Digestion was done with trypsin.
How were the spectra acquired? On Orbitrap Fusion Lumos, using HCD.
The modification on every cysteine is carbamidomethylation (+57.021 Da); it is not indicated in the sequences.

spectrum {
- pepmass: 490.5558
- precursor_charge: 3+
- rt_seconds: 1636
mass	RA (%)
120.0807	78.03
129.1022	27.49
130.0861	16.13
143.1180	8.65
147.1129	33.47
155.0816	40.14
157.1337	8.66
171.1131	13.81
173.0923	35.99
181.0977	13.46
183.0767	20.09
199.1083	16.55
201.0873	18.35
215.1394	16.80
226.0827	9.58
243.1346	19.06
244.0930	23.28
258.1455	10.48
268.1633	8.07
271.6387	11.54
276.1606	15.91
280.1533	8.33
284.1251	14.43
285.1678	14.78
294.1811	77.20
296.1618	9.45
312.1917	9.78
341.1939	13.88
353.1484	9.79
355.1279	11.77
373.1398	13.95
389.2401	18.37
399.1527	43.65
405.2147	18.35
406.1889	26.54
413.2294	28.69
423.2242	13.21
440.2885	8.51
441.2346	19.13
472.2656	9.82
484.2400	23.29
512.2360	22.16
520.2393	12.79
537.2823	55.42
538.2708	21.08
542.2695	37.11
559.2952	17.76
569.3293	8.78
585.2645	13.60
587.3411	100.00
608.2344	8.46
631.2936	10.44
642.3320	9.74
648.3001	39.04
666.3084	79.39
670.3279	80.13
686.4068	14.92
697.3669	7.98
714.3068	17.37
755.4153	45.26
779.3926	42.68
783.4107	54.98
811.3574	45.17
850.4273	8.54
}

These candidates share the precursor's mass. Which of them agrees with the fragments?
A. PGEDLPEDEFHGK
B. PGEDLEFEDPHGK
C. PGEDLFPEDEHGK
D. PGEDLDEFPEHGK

C, namely PGEDLFPEDEHGK. Totals of matched b and y ions: 6 for A, 6 for B, 9 for C and 6 for D.

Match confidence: secure, 99%
Identified fragments:
147.11: y1
341.19: y3
585.26: y5
714.31: y6
811.36: y7
155.08: b2
284.13: b3
399.15: b4
512.24: b5
129.10: y1-H2O
130.09: y1-NH3
484.24: a5
608.23: PEDEH internal
120.08: Imm-F